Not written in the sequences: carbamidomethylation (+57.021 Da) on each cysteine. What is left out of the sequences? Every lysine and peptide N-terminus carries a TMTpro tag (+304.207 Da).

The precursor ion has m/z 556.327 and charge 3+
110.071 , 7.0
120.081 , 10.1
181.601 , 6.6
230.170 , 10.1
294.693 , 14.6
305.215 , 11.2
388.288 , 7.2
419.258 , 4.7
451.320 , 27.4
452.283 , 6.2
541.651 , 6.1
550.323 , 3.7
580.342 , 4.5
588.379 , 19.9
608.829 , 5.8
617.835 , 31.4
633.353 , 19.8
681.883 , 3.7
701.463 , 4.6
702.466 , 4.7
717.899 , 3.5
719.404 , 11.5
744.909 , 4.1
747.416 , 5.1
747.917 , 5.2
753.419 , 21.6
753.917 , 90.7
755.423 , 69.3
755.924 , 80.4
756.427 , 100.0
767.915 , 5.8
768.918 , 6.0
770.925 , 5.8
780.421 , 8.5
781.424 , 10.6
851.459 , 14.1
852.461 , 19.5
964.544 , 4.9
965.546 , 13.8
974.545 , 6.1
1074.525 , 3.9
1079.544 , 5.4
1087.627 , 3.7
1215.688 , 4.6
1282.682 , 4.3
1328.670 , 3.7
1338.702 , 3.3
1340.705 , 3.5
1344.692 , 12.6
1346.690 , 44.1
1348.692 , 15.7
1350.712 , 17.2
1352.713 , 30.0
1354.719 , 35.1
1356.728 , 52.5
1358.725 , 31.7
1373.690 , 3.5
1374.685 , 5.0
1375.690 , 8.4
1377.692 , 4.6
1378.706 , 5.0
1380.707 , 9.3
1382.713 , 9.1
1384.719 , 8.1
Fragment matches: none
Likeliest peptide: unassigned
Observed mass: 1665.959 Da

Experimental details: The sample was prepared from Mus musculus. Conditions of this sample: multiplex: pooled TMTpro-16plex channels of mixed experimental conditions. The digest was prepared with trypsin. Instrument: Orbitrap Eclipse; fragmentation: HCD.